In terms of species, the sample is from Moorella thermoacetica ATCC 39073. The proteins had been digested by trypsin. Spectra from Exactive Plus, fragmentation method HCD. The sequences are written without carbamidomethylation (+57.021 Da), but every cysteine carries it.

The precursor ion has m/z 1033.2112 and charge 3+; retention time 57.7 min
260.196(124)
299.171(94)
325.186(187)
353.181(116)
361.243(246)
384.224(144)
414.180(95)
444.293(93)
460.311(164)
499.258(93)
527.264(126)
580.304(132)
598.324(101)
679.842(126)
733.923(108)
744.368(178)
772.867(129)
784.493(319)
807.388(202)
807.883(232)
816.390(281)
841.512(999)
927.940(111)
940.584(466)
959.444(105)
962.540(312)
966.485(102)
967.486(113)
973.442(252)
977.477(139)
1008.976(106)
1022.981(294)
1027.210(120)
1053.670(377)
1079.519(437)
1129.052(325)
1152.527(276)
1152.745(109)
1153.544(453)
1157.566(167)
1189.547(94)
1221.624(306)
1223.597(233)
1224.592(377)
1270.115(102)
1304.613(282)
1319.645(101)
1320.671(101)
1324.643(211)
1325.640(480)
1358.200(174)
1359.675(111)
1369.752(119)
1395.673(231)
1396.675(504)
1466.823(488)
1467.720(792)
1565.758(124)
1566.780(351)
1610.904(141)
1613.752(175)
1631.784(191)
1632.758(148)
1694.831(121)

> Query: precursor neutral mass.
The neutral mass is 3096.612 Da, from (m/z − 1.00728) × 3.

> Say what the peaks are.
{"260.196": "y2 +LK", "361.243": "y3 +T", "460.311": "y4 +V", "784.493": "y8", "841.512": "y9 +G", "940.584": "y10 +V", "1053.670": "y11 +L", "1152.745": "y12 +V", "1466.823": "y15 +PGC", "733.923": "y15 2+", "1610.904": "y17 +GS", "384.224": "b4", "962.540": "b9", "1221.624": "b12 +SGD", "679.842": "b13 2+ +H", "744.368": "b14 2+ +E", "772.867": "b15 2+ +G", "1631.784": "b16 +S", "816.390": "b16 2+", "973.442": "b19 2+ +PGC", "1022.981": "b20 2+ +V", "1079.519": "b21 2+ +L", "1129.052": "b22 2+ +V", "1157.566": "b23 2+ +G", "1270.115": "b26 2+ +PAG", "1319.645": "b27 2+ +V", "1613.752": "b16-H2O", "807.388": "b16-H2O 2+", "807.883": "b16-NH3 2+", "1467.720": "b30-NH3 2+", "1027.210": "prec-H2O 3+", "325.186": "int(VGPA)", "414.180": "int(PGCV)", "527.264": "int(PGCVL)"}

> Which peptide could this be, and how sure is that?
LGVNPPIRDSGDHEGSPGCVLVGPAGVVTLK
How sure: 99%
Competing matches: none close
Looks chimeric with: EAGLQVAATAGEYTEEGLVR (2+, m/z 1032.52): y4 444.293, y8 966.485, y12 1324.643, y13 1395.673